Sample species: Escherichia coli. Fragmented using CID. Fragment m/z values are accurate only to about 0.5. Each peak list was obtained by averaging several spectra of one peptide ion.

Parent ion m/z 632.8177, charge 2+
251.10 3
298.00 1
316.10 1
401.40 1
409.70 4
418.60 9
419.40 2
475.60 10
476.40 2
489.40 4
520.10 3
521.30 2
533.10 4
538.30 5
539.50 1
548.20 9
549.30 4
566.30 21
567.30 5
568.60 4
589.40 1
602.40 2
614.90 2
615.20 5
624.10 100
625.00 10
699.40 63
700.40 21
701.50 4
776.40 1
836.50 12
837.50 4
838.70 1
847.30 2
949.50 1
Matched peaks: y8^2 = 418.60, y9^2 = 475.60, y5 = 489.40, y10^2 = 533.10, a5 = 538.30, b5-H2O = 548.20, b5 = 566.30, b5 isotope = 567.30, y11^2 = 568.60, y6 = 602.40, prec-H2O^2 = 624.10, y7 = 699.40, y7 isotope = 700.40, y8 = 836.50, y8 isotope = 837.50
Suggested sequence: EADLHPLAGGER (near certain, 99%)
Modifications: none
Molecular formula: C53H85N17O19
Monoisotopic mass: 1263.6208 Da
Backbone bonds with an ion: 7 of 11
Protein match: Chemotaxis protein CheA (cheA, P07363)
Residues: 539-550
Species: Escherichia coli
Order not shown by the fragments: A8-R12